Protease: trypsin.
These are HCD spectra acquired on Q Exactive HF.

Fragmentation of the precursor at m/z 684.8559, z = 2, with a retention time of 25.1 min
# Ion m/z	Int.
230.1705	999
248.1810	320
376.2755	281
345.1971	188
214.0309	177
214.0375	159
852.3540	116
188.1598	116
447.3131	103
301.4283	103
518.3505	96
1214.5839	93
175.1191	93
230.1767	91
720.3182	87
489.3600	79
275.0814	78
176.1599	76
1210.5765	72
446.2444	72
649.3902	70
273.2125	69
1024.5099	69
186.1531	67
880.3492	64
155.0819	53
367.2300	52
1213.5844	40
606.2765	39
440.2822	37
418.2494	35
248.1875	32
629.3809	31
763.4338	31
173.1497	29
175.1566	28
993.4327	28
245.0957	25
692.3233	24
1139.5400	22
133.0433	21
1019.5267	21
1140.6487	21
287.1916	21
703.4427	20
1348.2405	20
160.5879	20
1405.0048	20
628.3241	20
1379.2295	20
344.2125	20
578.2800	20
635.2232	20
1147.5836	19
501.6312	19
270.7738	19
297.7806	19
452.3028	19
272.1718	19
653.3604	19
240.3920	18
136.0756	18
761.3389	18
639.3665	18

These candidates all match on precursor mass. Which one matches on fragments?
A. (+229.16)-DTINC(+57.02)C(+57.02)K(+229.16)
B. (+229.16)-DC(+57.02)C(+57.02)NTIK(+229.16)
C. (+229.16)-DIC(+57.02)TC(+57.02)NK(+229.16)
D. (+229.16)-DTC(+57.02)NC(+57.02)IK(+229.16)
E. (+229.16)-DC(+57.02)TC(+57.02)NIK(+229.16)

D, i.e. (+229.16)-DTC(+57.02)NC(+57.02)IK(+229.16). Ion types: b and y; matched: 5 for A, 6 for B, 4 for C, 11 for D and 8 for E.

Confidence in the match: very high
Peaks accounted for: tag ion (230.1705) | y1+ (376.2755) | b1+ (345.1971) | a5+ (852.3540) | b4+ (720.3182) | y2+ (489.3600) | b2+ (446.2444) | y3+ (649.3902) | y6+ (1024.5099) | b5+ (880.3492) | b3+ (606.2765) | a2+ (418.2494) | y4+ (763.4338) | b6+ (993.4327) | a4+ (692.3233) | immonium C(cam) (133.0433) | a3+ (578.2800)